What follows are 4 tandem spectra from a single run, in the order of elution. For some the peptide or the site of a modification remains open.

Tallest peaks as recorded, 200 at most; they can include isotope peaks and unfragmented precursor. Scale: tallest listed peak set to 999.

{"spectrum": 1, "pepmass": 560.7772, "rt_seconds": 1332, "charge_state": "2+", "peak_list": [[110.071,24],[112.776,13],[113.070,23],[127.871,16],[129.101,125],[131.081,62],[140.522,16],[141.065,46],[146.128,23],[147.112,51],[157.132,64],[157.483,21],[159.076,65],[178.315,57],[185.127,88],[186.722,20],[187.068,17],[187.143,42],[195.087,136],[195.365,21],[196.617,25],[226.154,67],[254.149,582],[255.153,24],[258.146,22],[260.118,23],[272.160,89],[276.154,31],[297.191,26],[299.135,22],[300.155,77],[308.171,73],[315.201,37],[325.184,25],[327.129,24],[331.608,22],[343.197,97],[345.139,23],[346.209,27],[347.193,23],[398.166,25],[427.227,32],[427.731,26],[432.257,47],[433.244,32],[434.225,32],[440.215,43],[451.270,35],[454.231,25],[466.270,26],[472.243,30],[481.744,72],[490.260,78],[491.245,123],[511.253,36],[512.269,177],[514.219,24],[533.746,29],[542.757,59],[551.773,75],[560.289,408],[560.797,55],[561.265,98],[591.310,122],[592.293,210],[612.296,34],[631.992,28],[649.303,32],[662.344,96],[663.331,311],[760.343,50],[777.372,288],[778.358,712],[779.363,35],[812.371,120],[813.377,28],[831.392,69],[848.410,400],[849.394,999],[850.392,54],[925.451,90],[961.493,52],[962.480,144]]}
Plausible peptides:
#1 GTIADATGSAQ(deam)K - 99%
Bond coverage: 10 of 11 | Observed mass: 1119.540 Da
Fragment assignments: {"849.394": "y9", "778.358": "y8", "254.149": "b3-H2O", "663.331": "y7", "592.293": "y6", "962.480": "y10", "129.101": "y1-H2O", "491.245": "y5", "343.197": "b4", "272.160": "b3", "185.127": "IA internal", "300.155": "IAD internal", "551.773": "precursor-H2O++", "481.744": "y10++", "831.392": "y9-H2O", "159.076": "b2", "157.132": "IA-CO internal", "131.081": "a2", "850.392": "y9 isotope", "147.112": "y1", "760.343": "y8-H2O", "141.065": "b2-H2O", "440.215": "b5-H2O", "315.201": "a4", "511.253": "b6-H2O", "779.363": "y8 isotope", "612.296": "b7-H2O", "434.225": "y4", "276.154": "y2", "325.184": "b4-H2O", "255.153": "b3-H2O isotope", "347.193": "y3", "345.139": "DATG internal", "258.146": "y2-H2O"}

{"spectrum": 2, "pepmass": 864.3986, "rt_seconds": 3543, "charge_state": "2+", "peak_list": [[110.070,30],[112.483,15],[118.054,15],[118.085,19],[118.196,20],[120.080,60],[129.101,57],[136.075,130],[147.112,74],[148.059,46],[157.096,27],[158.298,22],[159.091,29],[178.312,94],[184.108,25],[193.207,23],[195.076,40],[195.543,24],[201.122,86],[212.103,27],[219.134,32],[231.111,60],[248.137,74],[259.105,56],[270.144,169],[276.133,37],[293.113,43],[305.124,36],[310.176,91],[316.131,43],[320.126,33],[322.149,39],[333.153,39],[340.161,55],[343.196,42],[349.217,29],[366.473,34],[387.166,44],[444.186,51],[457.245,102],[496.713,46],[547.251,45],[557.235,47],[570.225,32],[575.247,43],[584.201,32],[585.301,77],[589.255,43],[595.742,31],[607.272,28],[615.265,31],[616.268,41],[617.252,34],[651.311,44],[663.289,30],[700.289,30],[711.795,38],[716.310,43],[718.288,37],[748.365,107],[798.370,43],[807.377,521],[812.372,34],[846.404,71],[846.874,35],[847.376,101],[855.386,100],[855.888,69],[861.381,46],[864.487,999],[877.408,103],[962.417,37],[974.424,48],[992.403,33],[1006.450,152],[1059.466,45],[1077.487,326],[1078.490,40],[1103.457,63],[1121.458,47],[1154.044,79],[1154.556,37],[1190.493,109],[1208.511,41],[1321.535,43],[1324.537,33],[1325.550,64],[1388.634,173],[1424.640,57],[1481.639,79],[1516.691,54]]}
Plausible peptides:
#1 NPQDIT(-h2o)AEEYGAFYK - 55%
#2 NPQD(-h2o)ITAEEYGAFYK - 30%
The site of the modification is ambiguous.
Observed mass: 1726.783 Da
Fragment assignments (best match): {"807.377": "y14++", "1077.487": "y9", "1388.634": "y12", "1006.450": "y8", "136.075": "immonium Y", "748.365": "y6", "877.408": "y7", "457.245": "y3", "855.386": "precursor-H2O++", "310.176": "y2", "585.301": "y5", "147.112": "y1", "855.888": "precursor-H2O++ isotope", "120.080": "immonium F", "129.101": "y1-H2O", "340.161": "b3", "1516.691": "y13", "651.311": "b6", "798.370": "y14-H2O++", "293.113": "EY internal", "195.076": "b2-NH3", "1078.490": "y9 isotope", "322.149": "b3-H2O", "962.417": "b9-H2O", "276.133": "GAF internal", "212.103": "b2", "184.108": "a2"}

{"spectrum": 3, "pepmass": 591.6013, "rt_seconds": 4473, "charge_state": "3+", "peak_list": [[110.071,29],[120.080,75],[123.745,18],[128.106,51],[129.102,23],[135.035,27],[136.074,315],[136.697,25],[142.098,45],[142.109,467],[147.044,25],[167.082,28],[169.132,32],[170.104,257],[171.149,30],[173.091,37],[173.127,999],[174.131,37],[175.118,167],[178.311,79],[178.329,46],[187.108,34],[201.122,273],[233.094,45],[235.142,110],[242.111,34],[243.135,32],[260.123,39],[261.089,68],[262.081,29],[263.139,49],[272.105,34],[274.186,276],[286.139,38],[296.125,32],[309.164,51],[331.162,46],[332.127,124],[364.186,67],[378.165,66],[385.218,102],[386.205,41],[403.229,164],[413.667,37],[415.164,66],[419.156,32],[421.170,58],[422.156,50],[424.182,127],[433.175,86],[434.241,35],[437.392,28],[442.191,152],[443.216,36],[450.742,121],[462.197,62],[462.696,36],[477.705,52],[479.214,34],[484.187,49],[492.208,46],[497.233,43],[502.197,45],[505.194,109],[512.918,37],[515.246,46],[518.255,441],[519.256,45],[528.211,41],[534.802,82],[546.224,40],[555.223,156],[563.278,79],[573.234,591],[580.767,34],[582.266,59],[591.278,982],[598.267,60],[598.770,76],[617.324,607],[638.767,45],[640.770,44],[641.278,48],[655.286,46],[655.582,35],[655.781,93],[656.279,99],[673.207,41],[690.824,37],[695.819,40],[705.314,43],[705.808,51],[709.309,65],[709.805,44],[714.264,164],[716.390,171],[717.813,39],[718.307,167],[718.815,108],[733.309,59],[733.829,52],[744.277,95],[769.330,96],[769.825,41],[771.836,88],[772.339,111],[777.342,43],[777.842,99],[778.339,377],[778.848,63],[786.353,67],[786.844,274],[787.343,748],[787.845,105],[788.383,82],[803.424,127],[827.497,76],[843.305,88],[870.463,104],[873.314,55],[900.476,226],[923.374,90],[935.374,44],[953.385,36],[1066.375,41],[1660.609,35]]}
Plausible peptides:
#1 SIYVDLEPSVVDEVR + an iron(III) ion in place of three protons (+52.911 Da) (site open) - 90%
Observed mass: 1771.782 Da
Fragment assignments: {"173.127": "a2", "617.324": "y5", "518.255": "y4", "778.339": "y13-NH3++", "136.074": "immonium Y", "274.186": "y2", "786.844": "y13++", "201.122": "b2", "900.476": "y8", "716.390": "y6", "175.118": "y1", "403.229": "y3", "803.424": "y7", "450.742": "y8++", "235.142": "YV-CO internal", "385.218": "y3-H2O", "777.842": "y13-H2O++", "656.279": "y11++ isotope", "655.781": "y11++", "598.770": "y10++ isotope", "364.186": "b3", "378.165": "YVD internal", "598.267": "y10++", "873.314": "b7", "309.164": "y5++", "263.139": "YV internal", "519.256": "y4 isotope", "705.314": "y12++", "386.205": "y3-NH3", "174.131": "a2 isotope", "187.108": "SV internal"}

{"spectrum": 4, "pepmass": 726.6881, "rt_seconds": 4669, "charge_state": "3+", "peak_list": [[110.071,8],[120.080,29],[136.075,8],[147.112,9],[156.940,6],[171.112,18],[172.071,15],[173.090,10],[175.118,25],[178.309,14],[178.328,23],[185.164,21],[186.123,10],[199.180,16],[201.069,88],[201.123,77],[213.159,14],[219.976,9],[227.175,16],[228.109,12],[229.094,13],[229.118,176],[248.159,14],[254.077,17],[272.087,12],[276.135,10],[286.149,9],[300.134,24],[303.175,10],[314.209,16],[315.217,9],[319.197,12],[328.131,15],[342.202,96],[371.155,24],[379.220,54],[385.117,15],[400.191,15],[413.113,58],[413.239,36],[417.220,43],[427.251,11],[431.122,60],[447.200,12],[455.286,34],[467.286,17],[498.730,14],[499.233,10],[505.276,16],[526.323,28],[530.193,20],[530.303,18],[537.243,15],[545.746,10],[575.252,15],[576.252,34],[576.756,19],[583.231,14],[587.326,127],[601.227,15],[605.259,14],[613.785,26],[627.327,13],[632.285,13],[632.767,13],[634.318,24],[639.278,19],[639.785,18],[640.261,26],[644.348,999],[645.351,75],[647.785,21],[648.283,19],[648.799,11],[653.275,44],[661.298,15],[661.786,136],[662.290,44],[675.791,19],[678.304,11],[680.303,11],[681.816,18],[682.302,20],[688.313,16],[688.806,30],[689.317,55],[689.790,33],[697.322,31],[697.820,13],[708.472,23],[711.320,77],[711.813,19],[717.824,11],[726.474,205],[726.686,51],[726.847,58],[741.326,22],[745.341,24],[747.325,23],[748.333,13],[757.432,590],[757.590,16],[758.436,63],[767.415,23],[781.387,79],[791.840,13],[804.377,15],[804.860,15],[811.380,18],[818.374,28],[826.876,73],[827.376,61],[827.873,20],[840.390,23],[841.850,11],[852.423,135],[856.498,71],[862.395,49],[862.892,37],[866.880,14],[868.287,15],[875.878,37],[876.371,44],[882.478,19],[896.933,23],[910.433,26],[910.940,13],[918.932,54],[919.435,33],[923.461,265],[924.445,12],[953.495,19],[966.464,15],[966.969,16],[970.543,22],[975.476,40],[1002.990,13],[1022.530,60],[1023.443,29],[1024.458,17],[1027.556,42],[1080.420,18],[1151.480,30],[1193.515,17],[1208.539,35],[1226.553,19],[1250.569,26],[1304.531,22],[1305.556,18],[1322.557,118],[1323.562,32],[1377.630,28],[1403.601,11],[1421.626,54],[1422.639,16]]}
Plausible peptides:
#1 VEIIAPAEFQGNVIGGINQR + an iron(III) ion in place of three protons (+52.911 Da) (site open) - 90%
Observed mass: 2177.042 Da
Fragment assignments: {"644.348": "y6", "757.432": "y7", "229.118": "b2", "587.326": "y5", "1322.557": "b12", "342.202": "b3", "201.123": "a2", "645.351": "y6 isotope", "826.876": "y15++", "856.498": "y8", "758.436": "y7 isotope", "827.376": "y15++ isotope", "918.932": "y17++", "1421.626": "b13", "379.220": "y7++", "726.686": "precursor+++", "862.395": "y16++", "876.371": "b8", "417.220": "y3", "1027.556": "y10", "975.476": "y18++", "862.892": "y16++ isotope", "455.286": "b4", "919.435": "y17++ isotope", "1323.562": "b12 isotope", "120.080": "immonium F", "1023.443": "b9", "526.323": "b5", "175.118": "y1", "970.543": "y9", "185.164": "VI-CO internal", "827.873": "y15++ 2nd isotope", "171.112": "IG internal", "530.303": "y4", "199.180": "II-CO internal", "966.969": "y18-H2O++ isotope", "227.175": "II internal", "314.209": "a3", "1422.639": "b13 isotope", "400.191": "y3-NH3", "172.071": "GN internal", "966.464": "y18-H2O++", "213.159": "VI internal", "627.327": "y6-NH3", "447.200": "FQGN internal", "303.175": "y2", "276.135": "FQ internal", "286.149": "y2-NH3"}

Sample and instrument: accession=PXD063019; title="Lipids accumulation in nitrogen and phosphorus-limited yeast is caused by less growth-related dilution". Organisms in this study: Yarrowia lipolytica and Rhodotorula toruloides. The sample: strain: IFO0880; material: cells; method: label-free data-dependent acquisition, Orbitrap Fusion Lumos. The protease here was trypsin. Fragmentation was done with HCD.